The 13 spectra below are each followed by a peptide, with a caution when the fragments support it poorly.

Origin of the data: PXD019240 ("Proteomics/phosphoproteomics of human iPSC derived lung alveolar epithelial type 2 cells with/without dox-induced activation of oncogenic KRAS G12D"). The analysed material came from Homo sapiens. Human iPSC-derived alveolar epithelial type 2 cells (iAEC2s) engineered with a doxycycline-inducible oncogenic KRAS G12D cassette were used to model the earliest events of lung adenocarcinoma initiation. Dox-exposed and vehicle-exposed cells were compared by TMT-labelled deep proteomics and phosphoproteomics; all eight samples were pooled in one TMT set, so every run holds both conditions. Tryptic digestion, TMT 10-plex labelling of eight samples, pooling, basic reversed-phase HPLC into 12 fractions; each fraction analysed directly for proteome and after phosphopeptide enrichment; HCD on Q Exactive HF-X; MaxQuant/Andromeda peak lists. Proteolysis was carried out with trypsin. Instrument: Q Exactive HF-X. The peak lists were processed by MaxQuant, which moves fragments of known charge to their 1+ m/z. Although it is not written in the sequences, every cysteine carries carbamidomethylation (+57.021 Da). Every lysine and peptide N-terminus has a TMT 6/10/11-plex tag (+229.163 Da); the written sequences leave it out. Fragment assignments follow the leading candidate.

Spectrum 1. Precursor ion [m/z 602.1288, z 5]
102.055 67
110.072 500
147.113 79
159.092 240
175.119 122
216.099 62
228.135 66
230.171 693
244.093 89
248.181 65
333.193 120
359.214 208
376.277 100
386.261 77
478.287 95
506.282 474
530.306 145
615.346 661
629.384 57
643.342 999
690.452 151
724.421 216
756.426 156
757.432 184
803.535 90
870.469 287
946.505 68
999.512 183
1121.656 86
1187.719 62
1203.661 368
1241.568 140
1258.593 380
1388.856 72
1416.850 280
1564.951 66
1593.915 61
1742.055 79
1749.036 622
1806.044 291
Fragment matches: Imm-E (102.06), Imm-H (110.07), y1+ (175.12), whole tag (230.17), b1+ (359.21), y7+ (870.47), y8+ (999.51)
Assignment: EMTSHRSHIAALKSELHTACLR
Confidence in the match: low, 60%
Alternative assignments: anything else - low, 40%

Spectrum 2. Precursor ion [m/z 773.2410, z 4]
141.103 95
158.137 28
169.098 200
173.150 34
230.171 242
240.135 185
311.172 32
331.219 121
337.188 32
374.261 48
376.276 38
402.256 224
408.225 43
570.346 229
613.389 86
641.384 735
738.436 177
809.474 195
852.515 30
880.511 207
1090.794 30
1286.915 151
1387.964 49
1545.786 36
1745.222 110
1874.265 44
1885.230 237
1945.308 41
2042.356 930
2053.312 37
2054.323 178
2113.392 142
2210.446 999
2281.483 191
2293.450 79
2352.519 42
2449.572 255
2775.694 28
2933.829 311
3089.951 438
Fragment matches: nothing assigned
Assignment: no reliable match

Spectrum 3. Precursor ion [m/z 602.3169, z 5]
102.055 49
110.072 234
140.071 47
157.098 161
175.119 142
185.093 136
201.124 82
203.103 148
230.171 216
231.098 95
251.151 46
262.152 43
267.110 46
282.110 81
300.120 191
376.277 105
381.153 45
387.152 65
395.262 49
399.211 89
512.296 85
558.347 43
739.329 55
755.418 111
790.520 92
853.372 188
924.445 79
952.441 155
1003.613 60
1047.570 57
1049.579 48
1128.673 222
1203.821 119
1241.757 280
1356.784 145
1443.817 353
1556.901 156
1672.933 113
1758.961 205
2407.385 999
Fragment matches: nothing assigned
Assignment: no reliable match

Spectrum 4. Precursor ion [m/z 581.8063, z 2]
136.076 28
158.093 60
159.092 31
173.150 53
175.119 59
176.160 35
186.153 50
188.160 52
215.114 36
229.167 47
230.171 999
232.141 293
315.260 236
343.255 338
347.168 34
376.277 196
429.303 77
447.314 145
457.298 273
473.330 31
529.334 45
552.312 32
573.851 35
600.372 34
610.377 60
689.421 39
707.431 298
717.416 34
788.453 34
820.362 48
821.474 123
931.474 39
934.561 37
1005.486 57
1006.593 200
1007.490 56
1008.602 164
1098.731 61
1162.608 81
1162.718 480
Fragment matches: y1-NH3+ (158.09), Imm-W (159.09), y1+ (175.12), y2-NH3+ (215.11), whole tag (230.17), y2+ (232.14), a1+ (315.26), b1+ (343.26), y3+ (347.17), b2+ (529.33), b3+ (600.37), y7+ (820.36), b6+ (931.47), p+ (1162.61)
Assignment: IWATDDGR
Confidence in the match: moderate, 65%
Alternative assignments: IWASEDGR - very low, 20%; anything else - very low, 15%

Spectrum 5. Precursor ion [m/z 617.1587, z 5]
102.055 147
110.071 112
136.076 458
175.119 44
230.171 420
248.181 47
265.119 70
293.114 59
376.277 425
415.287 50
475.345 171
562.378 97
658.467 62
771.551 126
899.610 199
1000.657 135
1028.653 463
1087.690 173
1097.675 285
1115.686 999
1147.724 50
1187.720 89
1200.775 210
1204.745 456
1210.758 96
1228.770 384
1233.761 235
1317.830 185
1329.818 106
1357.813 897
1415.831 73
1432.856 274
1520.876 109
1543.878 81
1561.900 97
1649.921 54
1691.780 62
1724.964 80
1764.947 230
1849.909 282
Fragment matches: Imm-E (102.06), Imm-Y (136.08), whole tag (230.17), internal EY-CO (265.12), internal EY (293.11), y1+ (376.28), internal GK (415.29), y2+ (475.35), y3+ (562.38), b2+ (658.47), b3+ (771.55), b4+ (899.61), a5+ (1000.66), b5+ (1028.65), a6+ (1087.69), b6-H2O+ (1097.68), b6+ (1115.69), y6+ (1147.72), y7-NH3+ (1187.72), a7+ (1200.78), y7+ (1204.75), b7-H2O+ (1210.76), b7+ (1228.77), y8+ (1317.83), a8+ (1329.82), b8+ (1357.81), y9-NH3+ (1415.83), y9+ (1432.86), b9+ (1520.88), y10-H2O+ (1543.88), y10+ (1561.90), b10+ (1649.92), y11+ (1724.96), b11+ (1764.95)
Assignment: AKLQESIEYEDLGKNNSVK
Confidence in the match: very high, 99%

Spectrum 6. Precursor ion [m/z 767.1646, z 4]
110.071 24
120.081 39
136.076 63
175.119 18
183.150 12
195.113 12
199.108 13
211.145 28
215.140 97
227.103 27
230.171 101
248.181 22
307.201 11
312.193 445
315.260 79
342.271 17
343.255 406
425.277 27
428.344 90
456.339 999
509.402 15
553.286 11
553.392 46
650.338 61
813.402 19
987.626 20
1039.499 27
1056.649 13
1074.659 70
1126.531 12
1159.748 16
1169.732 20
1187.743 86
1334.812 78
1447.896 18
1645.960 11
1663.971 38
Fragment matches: nothing assigned
Assignment: no confident match

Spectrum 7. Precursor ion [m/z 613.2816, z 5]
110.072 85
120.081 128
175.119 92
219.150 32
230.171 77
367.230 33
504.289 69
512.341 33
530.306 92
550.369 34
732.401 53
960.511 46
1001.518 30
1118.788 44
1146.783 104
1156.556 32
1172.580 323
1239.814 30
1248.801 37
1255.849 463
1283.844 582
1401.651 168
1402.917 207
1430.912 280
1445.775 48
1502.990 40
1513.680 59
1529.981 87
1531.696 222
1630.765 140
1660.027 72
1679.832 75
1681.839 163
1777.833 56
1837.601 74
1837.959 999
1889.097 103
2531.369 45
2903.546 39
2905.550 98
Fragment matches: nothing assigned
Assignment: unassigned

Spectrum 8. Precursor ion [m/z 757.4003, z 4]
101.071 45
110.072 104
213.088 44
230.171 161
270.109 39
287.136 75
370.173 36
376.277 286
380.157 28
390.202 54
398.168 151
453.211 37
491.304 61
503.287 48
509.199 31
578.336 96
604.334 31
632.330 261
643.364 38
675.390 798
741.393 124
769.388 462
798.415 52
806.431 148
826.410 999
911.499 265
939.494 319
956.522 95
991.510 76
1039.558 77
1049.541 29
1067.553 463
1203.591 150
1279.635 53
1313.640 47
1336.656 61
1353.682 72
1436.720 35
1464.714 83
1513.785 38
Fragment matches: Imm-Q (101.07), whole tag (230.17), b4+ (643.36), b14-NH3++ (911.50), b15-H2O++ (939.49), p++ (1513.79)
Assignment: STPQPPSGKTTPNSGDVQVTEDAVR
Confidence in the match: low, 50%
Alternative assignments: anything else - low, 50%

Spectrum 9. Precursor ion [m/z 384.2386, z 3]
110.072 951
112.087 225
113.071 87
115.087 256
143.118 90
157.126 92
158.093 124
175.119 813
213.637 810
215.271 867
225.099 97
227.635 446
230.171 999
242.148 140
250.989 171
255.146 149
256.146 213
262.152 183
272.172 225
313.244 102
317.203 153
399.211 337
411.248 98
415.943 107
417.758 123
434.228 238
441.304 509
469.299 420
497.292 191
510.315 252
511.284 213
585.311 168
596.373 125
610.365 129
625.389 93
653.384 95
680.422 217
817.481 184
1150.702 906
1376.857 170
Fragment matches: Imm-H (110.07), Imm-R-NH3 (112.09), y1-NH3+ (158.09), y1+ (175.12), b2++ (227.64), whole tag (230.17), y2-NH3+ (255.15), b3++ (256.15), y2+ (272.17), b1+ (317.20), y3-NH3+ (411.25), y7++ (417.76), y4-NH3+ (510.32), b3+ (511.28), y6-NH3+ (680.42), y7-NH3+ (817.48), p+ (1150.70)
Assignment: SHGLVRPR
Confidence in the match: moderate, 80%
Alternative assignments: anything else - very low, 20%

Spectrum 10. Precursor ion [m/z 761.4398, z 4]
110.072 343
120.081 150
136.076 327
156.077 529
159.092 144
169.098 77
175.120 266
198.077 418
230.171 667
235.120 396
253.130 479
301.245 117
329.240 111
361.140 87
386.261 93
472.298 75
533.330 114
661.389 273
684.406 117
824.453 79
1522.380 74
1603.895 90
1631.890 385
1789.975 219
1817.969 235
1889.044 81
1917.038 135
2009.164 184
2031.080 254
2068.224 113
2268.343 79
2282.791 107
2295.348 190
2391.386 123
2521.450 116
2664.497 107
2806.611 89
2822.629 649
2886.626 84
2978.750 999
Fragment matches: Imm-W (159.09), y1+ (175.12), whole tag (230.17), b2+ (472.30), y6+ (684.41), b12-CH4SO+ (2068.22), y15+ (2268.34), b14-CH4SO+ (2295.35), b16-CH4SO+ (2521.45)
Assignment: LEVGM(ox)KNNVKWELNPEIVAR
Confidence in the match: low, 50%
Alternative assignments: RALGIGFQWLSLATLVLICAGQGGRR - very low, 5%; anything else - low, 45%

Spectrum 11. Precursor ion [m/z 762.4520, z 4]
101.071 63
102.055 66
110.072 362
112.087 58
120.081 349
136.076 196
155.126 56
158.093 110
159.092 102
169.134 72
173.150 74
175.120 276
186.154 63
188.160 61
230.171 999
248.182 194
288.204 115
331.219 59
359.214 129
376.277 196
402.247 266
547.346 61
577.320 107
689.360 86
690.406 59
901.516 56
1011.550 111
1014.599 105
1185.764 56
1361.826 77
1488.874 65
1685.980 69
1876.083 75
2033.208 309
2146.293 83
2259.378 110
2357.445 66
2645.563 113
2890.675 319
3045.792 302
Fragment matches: Imm-E (102.06), Imm-R-NH3 (112.09), Imm-F (120.08), y1-NH3+ (158.09), y1+ (175.12), whole tag (230.17), a1+ (331.22), b1+ (359.21), y4+ (402.25), b3+ (577.32), y7+ (689.36), b4+ (690.41), y9+ (901.52), y10+ (1014.60), b8+ (1361.83), y15+ (1685.98), b13+ (2033.21), b14+ (2146.29), b15+ (2259.38), b19+ (2645.56)
Assignment: EFALSNLKAGAKDILVATDVAGR
Confidence in the match: high, 90%

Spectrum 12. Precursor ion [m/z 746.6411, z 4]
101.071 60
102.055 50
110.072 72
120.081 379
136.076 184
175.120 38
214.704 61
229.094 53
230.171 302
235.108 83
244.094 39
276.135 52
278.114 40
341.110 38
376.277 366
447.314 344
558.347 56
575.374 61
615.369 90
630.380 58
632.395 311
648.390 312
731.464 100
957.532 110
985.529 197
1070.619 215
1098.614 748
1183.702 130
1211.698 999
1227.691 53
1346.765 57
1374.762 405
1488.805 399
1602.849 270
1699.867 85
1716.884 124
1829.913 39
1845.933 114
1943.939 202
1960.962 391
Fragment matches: nothing assigned
Assignment: no peptide assigned

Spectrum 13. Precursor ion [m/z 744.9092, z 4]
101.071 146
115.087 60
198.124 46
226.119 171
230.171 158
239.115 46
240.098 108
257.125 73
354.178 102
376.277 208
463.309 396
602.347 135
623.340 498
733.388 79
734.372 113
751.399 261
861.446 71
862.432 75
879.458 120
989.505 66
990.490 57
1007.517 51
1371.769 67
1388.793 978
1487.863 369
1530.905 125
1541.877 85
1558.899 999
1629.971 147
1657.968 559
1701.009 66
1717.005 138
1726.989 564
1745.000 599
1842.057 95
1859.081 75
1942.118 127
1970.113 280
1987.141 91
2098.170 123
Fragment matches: Imm-Q (101.07), internal PQ-CO (198.12), internal PQ (226.12), whole tag (230.17), internal QQ (257.13), internal PQQ (354.18), y1+ (376.28), y2+ (463.31), b3+ (602.35), y3+ (623.34), y4-H2O+ (733.39), y4-NH3+ (734.37), y4+ (751.40), y5-H2O+ (861.45), y5-NH3+ (862.43), y5+ (879.46), y6-H2O+ (989.51), y6-NH3+ (990.49), y6+ (1007.52), b8-NH3+ (1371.77), b8+ (1388.79), b9+ (1487.86), a10+ (1530.91), b10-NH3+ (1541.88), b10+ (1558.90), a11+ (1629.97), b11+ (1657.97), a12+ (1717.01), b12-H2O+ (1726.99), b12+ (1745.00), b13+ (1842.06), a14+ (1942.12), b14+ (1970.11), b15+ (2098.17)
Assignment: RTDVKSQDVAVSPQQQQCSK
Confidence in the match: very high, 99%